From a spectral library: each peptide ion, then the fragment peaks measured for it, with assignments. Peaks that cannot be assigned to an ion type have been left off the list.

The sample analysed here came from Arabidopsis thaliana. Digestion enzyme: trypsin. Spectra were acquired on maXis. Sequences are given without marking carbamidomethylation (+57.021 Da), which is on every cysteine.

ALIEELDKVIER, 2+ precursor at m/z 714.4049
417.25 13 y(3)
516.31 38 y(4)
557.29 15 y(9)-NH3++
622.35 40 y(10)++
644.41 30 y(5)
759.43 43 y(6)
872.52 45 y(7)
983.55 14 y(8)-H2O
1001.56 41 y(8)
1130.60 100 y(9)
1243.69 35 y(10)
How sure: 0.99

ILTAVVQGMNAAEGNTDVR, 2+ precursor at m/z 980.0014
385.24 23 int LTAV
399.26 38 b(4)
470.33 18 a(5)
480.32 16 b(5)-H2O
498.33 65 b(5)
597.40 32 b(6)
661.32 66 y(6)
725.45 20 b(7)
772.35 21 y(7)-H2O
790.37 34 y(7)
861.40 31 y(8)
866.91 24 y(17)++
932.45 25 y(9)
971.49 15 precursor-NH3++
1046.48 59 y(10)
1234.55 100 y(12)
1362.61 81 y(13)
1461.67 30 y(14)
How sure: 0.99